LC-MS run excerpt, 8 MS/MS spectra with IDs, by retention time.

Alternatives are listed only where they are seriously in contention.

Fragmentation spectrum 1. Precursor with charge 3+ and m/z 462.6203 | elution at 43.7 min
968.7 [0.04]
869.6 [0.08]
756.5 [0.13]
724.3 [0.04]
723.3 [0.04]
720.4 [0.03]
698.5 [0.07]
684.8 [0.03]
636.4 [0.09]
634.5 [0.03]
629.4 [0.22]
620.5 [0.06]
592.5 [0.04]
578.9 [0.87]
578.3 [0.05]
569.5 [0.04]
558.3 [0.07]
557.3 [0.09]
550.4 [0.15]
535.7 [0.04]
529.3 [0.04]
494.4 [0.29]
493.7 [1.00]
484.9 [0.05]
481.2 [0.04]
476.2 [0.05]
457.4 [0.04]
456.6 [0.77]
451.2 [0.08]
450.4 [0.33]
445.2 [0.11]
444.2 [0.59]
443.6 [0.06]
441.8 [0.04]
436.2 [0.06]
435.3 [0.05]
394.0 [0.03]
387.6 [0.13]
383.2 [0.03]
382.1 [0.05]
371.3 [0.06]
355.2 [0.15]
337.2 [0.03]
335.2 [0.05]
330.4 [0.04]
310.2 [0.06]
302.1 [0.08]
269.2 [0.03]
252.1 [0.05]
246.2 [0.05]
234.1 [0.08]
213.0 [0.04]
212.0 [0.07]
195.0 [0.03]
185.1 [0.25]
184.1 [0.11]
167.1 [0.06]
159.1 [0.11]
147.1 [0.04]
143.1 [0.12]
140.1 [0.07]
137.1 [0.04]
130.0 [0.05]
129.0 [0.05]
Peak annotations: y1-18 = 167.1, y1 = 185.1, b3-18 = 269.2, b7-18^2 or b7-17^2 = 355.2, y6^2 = 387.6, y7^2 = 444.2, prec-18^3 = 456.6, y8^2 = 493.7, y4 = 494.4, y9^2 = 550.4, y10^2 = 578.9, y11^2 = 629.4
Possible sequences:
- QTGIVLNR[+10.0083]PVLR[+10.0083] (high, 99%)

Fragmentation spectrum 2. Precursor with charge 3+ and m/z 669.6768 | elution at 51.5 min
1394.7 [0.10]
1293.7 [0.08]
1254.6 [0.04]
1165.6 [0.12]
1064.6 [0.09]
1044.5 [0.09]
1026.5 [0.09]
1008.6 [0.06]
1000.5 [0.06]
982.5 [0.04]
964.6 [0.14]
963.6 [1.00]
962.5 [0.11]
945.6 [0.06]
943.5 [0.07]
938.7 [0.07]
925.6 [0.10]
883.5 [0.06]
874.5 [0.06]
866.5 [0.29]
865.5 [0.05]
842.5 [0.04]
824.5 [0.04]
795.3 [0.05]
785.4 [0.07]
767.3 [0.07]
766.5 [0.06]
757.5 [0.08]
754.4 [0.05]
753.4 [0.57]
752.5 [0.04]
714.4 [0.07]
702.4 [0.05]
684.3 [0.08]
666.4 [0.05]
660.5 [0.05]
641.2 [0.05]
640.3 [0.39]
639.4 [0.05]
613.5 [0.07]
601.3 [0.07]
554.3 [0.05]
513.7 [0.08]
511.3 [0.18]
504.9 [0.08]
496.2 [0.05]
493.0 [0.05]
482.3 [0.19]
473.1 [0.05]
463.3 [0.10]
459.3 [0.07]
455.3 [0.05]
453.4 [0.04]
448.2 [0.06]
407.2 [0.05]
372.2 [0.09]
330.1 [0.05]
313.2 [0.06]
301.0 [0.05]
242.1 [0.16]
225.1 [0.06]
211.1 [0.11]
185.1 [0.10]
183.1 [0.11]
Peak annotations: y1 = 185.1, b2-17 = 225.1, b2 = 242.1, b3 = 313.2, y2-18 = 330.1, b4-17 = 459.3, b8-18^2 = 463.3, y7^2 = 482.3, y3 = 511.3, b5 = 613.5, y4 = 640.3, y4 M+1 = 641.2, b12^2 = 684.3, b6 = 714.4, y5 = 753.4, y5 M+1 = 754.4, y12-18^2 = 757.5, y12^2 = 766.5, b7-18 = 824.5, b7 = 842.5, y6 = 866.5, y14-18^2 = 874.5, y14^2 = 883.5, b8-18 = 925.6, b8 = 943.5, y7-18 = 945.6, y7 = 963.6, y7 M+1 = 964.6, b9-18 = 1026.5, b9 = 1044.5, y8 = 1064.6, y9 = 1165.6, b11 = 1254.6, y10 = 1293.7, y11 = 1394.7
Possible sequences:
- LQAYHTQTTPLIEYYR[+10.0083] (high, 99%)

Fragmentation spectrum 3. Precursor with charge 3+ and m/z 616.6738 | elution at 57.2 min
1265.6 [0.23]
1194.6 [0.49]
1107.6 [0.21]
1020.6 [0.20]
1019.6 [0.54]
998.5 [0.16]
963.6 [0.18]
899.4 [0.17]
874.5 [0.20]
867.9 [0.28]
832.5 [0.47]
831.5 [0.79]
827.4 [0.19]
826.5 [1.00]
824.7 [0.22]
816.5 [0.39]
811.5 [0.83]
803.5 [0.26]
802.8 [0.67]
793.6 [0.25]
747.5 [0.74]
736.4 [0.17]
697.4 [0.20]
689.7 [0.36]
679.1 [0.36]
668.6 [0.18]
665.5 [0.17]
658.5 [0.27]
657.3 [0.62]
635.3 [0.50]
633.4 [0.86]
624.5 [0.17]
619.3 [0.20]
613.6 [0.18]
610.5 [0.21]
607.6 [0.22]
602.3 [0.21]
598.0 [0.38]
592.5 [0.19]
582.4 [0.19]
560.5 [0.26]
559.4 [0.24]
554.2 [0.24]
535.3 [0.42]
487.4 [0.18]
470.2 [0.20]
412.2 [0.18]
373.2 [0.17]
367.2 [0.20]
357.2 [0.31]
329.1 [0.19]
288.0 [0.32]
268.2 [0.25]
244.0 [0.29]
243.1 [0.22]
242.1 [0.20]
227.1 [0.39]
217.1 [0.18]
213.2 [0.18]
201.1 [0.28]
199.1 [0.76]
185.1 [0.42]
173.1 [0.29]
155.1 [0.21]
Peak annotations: y1 = 155.1, a2 = 199.1, b2 = 227.1, y2 = 268.2, y3 = 367.2, b4 = 470.2, y10^2 = 554.2, b11^2 = 560.5, y5 = 582.4, y11^2 = 598.0, y12^2 = 633.4, y13^2 = 689.7, y14^2 = 747.5, y15^2 = 811.5, y7 = 826.5, y7 M+1 = 827.4, y16^2 = 867.9, y8 = 963.6, y10 = 1107.6, y11 = 1194.6, y12 = 1265.6
Possible sequences:
- ILQDIASGSHPFSQVLK[+8.0142] (high, 99%)

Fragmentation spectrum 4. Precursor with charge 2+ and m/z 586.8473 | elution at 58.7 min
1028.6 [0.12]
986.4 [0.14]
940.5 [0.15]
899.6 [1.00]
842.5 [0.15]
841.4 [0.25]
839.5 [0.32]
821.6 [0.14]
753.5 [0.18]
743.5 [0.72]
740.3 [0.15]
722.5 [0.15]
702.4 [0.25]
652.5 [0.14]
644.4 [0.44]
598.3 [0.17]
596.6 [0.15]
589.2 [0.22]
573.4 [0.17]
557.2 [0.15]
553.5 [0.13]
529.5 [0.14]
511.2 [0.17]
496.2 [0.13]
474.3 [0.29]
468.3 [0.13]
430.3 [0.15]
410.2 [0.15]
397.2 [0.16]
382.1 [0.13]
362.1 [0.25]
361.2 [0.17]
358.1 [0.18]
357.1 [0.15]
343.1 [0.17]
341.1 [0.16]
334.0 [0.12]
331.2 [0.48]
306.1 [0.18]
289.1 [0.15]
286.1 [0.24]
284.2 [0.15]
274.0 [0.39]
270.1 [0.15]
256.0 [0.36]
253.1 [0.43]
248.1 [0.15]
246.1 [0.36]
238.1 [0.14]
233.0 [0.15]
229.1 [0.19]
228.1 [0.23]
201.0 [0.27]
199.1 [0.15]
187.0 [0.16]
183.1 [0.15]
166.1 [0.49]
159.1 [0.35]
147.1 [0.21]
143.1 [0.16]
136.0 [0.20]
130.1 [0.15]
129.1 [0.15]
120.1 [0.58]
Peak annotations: y1-18 = 129.1, y1-17 = 130.1, y1 = 147.1, a2 = 246.1, y2 = 248.1, b2-18 = 256.0, b2 = 274.0, b3 = 331.2, y3 = 361.2, b4 = 430.3, y4 = 474.3, b5-18 = 511.2, y5 = 573.4, y6 = 644.4, y7 = 743.5, y9 = 899.6, y10 = 1028.6
Possible sequences:
- [+57.0215]-SEGVVAVLLTK (fairly high, 85%)

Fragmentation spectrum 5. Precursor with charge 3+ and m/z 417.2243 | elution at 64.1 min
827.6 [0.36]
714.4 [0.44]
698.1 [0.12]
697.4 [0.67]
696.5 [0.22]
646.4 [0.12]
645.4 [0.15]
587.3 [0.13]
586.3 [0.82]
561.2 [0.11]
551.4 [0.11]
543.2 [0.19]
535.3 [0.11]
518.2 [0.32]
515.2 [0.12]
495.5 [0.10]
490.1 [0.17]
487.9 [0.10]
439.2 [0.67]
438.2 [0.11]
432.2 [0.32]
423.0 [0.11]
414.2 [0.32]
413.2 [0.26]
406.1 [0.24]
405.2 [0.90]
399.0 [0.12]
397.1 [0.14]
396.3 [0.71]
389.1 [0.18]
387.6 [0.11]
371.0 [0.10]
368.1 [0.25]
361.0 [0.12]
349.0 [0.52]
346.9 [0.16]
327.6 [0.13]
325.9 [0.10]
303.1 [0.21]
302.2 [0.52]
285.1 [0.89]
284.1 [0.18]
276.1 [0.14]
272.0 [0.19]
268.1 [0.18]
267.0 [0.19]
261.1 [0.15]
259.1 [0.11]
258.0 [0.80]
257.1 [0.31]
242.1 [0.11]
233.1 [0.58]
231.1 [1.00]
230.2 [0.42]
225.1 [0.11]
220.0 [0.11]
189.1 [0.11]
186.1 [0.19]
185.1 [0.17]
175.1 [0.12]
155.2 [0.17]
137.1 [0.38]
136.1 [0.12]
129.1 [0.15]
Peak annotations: y1-18 = 137.1, y1 = 155.2, b2 = 276.1, y2 = 302.2, b3-18 = 405.2, b3-18 M+1 = 406.1, y6^2 = 414.2, y3 = 439.2, y7^2 = 487.9, y4 = 586.3, y4 M+1 = 587.3, y5 = 714.4, y6 = 827.6
Possible sequences:
- QFFLQFHFK[+8.0142] (high, 99%)

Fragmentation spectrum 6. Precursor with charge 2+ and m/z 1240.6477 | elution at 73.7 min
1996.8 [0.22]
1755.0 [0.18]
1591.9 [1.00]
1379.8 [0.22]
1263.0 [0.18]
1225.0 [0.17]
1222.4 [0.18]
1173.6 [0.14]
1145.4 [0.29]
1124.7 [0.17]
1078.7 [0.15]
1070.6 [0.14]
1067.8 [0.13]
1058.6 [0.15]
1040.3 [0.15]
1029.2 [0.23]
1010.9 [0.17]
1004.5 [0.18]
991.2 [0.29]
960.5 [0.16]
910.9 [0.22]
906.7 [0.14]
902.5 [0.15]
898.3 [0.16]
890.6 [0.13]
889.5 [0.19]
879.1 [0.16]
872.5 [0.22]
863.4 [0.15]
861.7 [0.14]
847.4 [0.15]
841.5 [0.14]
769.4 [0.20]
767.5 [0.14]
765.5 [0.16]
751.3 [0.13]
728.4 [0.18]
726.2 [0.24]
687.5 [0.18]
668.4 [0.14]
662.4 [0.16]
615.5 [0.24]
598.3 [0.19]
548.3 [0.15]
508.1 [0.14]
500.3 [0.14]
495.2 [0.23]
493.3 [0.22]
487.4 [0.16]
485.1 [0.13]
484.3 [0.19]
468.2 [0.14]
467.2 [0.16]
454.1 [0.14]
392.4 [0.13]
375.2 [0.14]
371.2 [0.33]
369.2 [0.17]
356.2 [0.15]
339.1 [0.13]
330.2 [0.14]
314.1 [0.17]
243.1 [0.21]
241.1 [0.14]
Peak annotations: b2 = 243.1, y3 = 369.2, b3 = 371.2, b4-17 = 467.2, b4 = 484.3, b5 = 598.3, y5 = 615.5, y6 = 728.4, y7 = 841.5, b7-17 = 872.5, b7 = 889.5, b7 M+1 = 890.6, y8 = 1004.5, y11 = 1379.8, y13 = 1591.9, y14 = 1755.0
Possible sequences:
- LEQLNQYPDFNNYLIFVLTK[+8.0142] (high, 99%)

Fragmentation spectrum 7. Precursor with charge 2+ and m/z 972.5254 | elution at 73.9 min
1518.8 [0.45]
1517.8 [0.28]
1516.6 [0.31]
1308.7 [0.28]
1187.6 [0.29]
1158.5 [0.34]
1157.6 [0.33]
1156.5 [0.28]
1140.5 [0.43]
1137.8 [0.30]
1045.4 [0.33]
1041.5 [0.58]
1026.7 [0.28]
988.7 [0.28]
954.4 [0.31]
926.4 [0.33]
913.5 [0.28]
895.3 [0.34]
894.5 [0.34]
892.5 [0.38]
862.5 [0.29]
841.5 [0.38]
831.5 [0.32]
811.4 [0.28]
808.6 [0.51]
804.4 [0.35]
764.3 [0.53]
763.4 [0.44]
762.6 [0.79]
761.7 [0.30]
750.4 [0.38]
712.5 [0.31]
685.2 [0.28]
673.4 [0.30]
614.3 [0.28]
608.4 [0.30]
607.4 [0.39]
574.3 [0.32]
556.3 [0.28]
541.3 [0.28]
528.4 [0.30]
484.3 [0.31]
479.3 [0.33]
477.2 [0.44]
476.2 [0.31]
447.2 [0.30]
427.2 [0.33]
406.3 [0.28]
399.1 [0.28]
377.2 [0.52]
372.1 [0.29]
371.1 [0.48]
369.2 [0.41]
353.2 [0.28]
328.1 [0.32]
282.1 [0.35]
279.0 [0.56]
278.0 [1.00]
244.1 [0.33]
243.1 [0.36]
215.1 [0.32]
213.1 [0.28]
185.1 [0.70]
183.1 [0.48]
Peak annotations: y1 = 185.1, y2 = 282.1, a4 = 371.1, y3-18 = 377.2, b4 = 399.1, y7 = 750.4, b7 = 804.4, y8 = 913.5, y9 = 1041.5, y10 = 1140.5
Possible sequences:
- VADLYELVQYAGNIIPR[+10.0083] (fairly high, 90%)

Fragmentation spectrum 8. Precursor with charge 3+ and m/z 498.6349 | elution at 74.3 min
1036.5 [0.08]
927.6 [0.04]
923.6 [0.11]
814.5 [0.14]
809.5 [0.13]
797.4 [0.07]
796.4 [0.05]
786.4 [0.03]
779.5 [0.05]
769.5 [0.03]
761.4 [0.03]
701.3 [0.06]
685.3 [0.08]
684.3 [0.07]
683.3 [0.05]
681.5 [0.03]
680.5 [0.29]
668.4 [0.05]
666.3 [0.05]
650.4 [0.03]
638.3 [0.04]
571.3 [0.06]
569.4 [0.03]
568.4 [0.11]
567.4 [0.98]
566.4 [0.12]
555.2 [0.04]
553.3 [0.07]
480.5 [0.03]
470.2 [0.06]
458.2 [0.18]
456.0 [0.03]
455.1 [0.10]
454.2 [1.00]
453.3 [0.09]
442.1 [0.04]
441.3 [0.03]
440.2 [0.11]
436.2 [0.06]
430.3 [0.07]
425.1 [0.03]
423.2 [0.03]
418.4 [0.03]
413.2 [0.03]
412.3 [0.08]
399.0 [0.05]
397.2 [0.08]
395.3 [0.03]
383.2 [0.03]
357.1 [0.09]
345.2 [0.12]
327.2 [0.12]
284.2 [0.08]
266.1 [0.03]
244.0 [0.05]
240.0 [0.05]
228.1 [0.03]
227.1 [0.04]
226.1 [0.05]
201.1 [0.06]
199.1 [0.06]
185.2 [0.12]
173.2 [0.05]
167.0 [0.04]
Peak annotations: a2 = 173.2, y1 = 185.2, b2 = 201.1, y2-18 = 266.1, y2 = 284.2, b4-18 = 327.2, b4 = 345.2, y3 = 397.2, a5 = 430.3, b5-18 = 440.2, b5-18 M+1 = 441.3, y8-18^2 = 453.3, y4 = 454.2, y4 M+1 = 455.1, b5 = 458.2, y10-18^2 = 566.4, y5 = 567.4, y5 M+1 = 568.4, b6 = 571.3, b7-17 = 668.4, y6 = 680.5, y6 M+1 = 681.5, b7 = 685.3, b8-17 = 797.4, y7 = 809.5, b8 = 814.5, y8 = 923.6, b9 = 927.6
Possible sequences:
- ISGSILNELIGLVR[+10.0083] (high, 99%)

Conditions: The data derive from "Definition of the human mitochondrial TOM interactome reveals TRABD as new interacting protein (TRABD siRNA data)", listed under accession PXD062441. Origin (species): Homo sapiens. Experimental condition: strain: HEK293 Flp-In T-REx; material: whole cell lysate; medium: SILAC DMEM high glucose with 10% dialyzed FBS; time: 72 h after siRNA transfection; silac mix: TRABD siRNA versus non-targeting siRNA. Peptides were generated by digestion with trypsin. The peptide ions were fragmented by HCD; the mass spectrometer was Orbitrap Ascend. Fragment tolerance: 0.5 m/z.